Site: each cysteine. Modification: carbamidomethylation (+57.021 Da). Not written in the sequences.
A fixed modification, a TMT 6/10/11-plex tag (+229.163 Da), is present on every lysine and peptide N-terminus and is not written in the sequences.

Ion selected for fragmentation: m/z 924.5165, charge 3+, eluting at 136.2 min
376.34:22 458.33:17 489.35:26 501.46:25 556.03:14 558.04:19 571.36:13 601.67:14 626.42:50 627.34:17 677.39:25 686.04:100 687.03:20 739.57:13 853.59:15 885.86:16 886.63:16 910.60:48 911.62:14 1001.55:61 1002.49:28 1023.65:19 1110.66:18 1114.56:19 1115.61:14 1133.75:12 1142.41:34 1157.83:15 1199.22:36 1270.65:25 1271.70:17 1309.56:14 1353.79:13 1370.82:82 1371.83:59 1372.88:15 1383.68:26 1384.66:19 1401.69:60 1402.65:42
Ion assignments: 376.34 -> y1 +K | 489.35 -> y2 +L | 626.42 -> y3 +H | 739.57 -> y4 +L | 853.59 -> y5 +N | 910.60 -> y6 +G | 1023.65 -> y7 +L | 1110.66 -> y8 +S | 556.03 -> y8(2+) | 1370.82 -> y10 +PY | 686.04 -> y10(2+) | 885.86 -> y14(2+) | 1157.83 -> y19(2+) | 458.33 -> b2 +LD | 571.36 -> b3 +L | 1001.55 -> b7 | 501.46 -> b7(2+) | 1114.56 -> b8 +I | 558.04 -> b8(2+) | 1401.69 -> b11 +SSL | 1142.41 -> b19(2+) | 1353.79 -> y10-NH3 | 1270.65 -> b10-H2O | 677.39 -> y10-NH3(2+) or y10-H2O(2+) | 627.34 -> y3 iso1 | 911.62 -> y6 iso1 | 1002.49 -> b7 iso1 | 1115.61 -> b8 iso1 | 1271.70 -> b10-H2O iso1 | 1371.83 -> y10 iso1 | 1402.65 -> b11 iso1
Call: LDLSNNDISSLPYSLGNLHLK
Confidence: 0.99
PTMs: only the fixed ones
Elemental formula: C118[13C]8H205N29[15N]2O38
Calculated monoisotopic mass: 2770.5271 Da
Bonds covered: 13 of 20
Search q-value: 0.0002
From protein: Leucine-rich repeat-containing protein 40 (LRRC40, Q9H9A6)
Organism: Homo sapiens
Residues whose order the peaks leave open: L1-D2, S4-D7, S9-L11, P12-Y13

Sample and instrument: Sample species: Homo sapiens. Conditions of this sample: fraction: 2. The sample was digested using trypsin. Instrument and fragmentation method: Orbitrap Fusion Lumos, CID. Fragment masses are of low resolution, good to about 0.5 m/z.